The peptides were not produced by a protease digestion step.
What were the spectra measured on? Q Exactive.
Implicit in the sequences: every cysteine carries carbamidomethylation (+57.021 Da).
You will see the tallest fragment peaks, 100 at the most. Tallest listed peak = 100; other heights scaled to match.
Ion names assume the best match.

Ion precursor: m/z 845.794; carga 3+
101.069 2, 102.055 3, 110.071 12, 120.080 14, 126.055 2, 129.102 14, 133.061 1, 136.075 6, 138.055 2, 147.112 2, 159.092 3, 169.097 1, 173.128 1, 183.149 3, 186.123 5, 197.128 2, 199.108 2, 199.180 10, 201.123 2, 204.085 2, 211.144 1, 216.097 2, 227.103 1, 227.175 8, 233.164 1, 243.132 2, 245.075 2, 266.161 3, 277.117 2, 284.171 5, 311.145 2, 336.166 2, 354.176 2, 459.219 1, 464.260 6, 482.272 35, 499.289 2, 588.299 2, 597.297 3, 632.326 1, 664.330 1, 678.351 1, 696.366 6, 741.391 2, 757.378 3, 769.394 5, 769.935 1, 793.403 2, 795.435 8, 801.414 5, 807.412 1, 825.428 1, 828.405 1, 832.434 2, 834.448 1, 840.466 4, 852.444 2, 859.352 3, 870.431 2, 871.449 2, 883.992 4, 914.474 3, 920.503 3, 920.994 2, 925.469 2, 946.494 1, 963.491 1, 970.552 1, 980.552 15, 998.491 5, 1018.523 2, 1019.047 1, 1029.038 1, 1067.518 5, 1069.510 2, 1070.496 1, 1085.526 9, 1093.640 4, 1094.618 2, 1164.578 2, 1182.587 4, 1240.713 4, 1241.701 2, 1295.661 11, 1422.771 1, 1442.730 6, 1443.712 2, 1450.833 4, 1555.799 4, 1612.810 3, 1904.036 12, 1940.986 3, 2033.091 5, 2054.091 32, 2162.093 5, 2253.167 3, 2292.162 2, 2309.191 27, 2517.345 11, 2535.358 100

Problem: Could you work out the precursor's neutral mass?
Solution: The neutral mass is 2534.360 Da, from (m/z − 1.00728) × 3.

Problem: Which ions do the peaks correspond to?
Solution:
| m/z | ion |
|---|---|
| 147.112 | y(1) |
| 284.171 | y(2) |
| 482.272 | y(4) |
| 597.297 | y(5) |
| 696.366 | y(6) |
| 795.435 | y(7) |
| 980.552 | y(9) |
| 1093.640 | y(10) |
| 1240.713 | y(11) |
| 1450.833 | y(13) |
| 883.992 | y(16)²⁺ |
| 1904.036 | y(17) |
| 2033.091 | y(18) |
| 2309.191 | y(20) |
| 227.175 | b(2) |
| 632.326 | b(5) |
| 769.394 | b(6) |
| 870.431 | b(7) |
| 998.491 | b(8) |
| 1085.526 | b(9) |
| 1182.587 | b(10) |
| 1295.661 | b(11) |
| 1442.730 | b(12) |
| 1555.799 | b(13) |
| 920.503 | b(16)²⁺ |
| 2054.091 | b(18) |
| 129.102 | y(1)-H2O |
| 266.161 | y(2)-H2O |
| 464.260 | y(4)-H2O |
| 678.351 | y(6)-H2O |
| 2292.162 | y(20)-NH3 |
| 1067.518 | b(9)-H2O |
| 1164.578 | b(10)-H2O |
| 1019.047 | b(18)-NH3²⁺ |
| 199.180 | a(2) |
| 741.391 | a(6) |
| 2535.358 | p |
| 183.149 | int. PI-CO |
| 186.123 | int. GK |
| 199.108 | int. PT |
| 211.144 | int. PI |
| 216.097 | int. QS |
| 277.117 | int. FE |
| 336.166 | int. PTH |
| 101.069 | imm Q |
| 102.055 | imm E |
| 110.071 | imm H |
| 120.080 | imm F |

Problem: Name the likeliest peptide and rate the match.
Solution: IIFEEHTQSPIFLGKVVDPTHK, 99%